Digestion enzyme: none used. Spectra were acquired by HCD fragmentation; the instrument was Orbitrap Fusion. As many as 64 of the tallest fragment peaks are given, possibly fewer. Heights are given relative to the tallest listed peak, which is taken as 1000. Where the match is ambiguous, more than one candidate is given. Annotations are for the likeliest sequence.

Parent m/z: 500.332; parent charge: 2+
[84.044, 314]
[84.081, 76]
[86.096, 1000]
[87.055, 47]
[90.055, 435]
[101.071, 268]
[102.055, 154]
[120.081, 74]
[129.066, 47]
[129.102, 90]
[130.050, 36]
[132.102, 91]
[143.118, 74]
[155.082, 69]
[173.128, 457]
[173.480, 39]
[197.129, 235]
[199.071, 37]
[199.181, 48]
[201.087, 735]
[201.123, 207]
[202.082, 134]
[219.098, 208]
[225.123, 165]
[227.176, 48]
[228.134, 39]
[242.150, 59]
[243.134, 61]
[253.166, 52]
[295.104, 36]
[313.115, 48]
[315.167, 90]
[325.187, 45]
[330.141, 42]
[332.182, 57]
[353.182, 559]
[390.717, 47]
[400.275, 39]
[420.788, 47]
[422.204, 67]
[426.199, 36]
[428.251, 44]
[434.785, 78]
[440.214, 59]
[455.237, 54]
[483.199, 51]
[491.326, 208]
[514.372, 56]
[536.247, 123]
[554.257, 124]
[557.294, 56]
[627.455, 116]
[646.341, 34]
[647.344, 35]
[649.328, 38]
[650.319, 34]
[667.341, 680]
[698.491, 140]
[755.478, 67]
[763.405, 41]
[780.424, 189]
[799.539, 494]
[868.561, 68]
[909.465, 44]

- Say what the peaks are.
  {"y1 +L": 132.102, "y4 +RLL": 514.372, "y5 +L": 627.455, "y6 +A": 698.491, "y7 +T": 799.539, "y7²⁺": 400.275, "b2 +SL": 201.123, "b7": 755.478, "b8 +L": 868.561, "b8²⁺": 434.785, "y2-H2O": 227.176, "a2": 173.128, "p-H2O²⁺": 491.326, "imm L/I": 86.096}

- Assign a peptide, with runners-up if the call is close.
  SLTALRLLL (0.99)

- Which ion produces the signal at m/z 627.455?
  Assignment for m/z 627.455: y5, i.e. the last 5 residues (LRLLL), charge 1+.

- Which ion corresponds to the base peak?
  m/z 86.096 is imm L/I: the immonium ion of leucine or isoleucine.

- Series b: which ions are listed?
  b2, b7 and b8.